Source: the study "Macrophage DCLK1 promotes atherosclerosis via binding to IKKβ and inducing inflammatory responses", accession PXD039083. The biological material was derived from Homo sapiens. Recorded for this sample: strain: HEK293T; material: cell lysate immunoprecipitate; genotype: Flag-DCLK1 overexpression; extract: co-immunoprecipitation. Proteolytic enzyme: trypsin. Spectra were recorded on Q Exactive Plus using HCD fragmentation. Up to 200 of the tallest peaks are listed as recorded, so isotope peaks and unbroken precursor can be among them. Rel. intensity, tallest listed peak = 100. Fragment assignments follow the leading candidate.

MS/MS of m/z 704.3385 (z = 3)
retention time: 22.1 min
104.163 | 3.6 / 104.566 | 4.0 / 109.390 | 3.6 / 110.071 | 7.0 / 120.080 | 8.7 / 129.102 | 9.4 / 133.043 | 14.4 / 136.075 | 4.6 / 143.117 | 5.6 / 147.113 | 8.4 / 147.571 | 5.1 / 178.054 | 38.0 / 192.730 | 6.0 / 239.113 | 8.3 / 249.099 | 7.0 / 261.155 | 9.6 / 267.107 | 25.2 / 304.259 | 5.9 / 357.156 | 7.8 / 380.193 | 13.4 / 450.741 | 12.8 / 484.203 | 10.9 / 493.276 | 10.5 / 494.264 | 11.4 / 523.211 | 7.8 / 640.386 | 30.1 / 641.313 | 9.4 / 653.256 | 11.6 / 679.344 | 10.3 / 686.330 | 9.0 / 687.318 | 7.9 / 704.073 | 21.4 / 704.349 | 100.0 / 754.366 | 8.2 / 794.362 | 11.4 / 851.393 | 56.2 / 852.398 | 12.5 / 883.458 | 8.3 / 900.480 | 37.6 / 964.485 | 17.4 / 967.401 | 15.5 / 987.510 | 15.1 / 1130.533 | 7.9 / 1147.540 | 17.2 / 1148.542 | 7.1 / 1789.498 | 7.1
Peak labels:
110.071 → imm H
129.102 → y1-H2O
133.043 → imm C(cam)
147.113 → y1
239.113 → a2
249.099 → b2-H2O
261.155 → y2
267.107 → b2
380.193 → b3
450.741 → y8^2
493.276 → b4
494.264 → y9^2
679.344 → b6
794.362 → b7
851.393 → b8
852.398 → b8 iso1
883.458 → y8-NH3
900.480 → y8
964.485 → b9
987.510 → y9
1130.533 → y10-NH3
1147.540 → y10
1148.542 → y10 iso1
Plausible peptides:
- HEILDADGIC(+57.02)SPGEKVENK (99%)
Mods: carbamidomethylation on C10 | Molecular formula: C88H143N25O33S | Matched intensity: 51% | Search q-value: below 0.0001 | Protein: DNA-directed RNA polymerase III subunit RPC2 (POLR3B, Q9NW08) | Residues: 806-824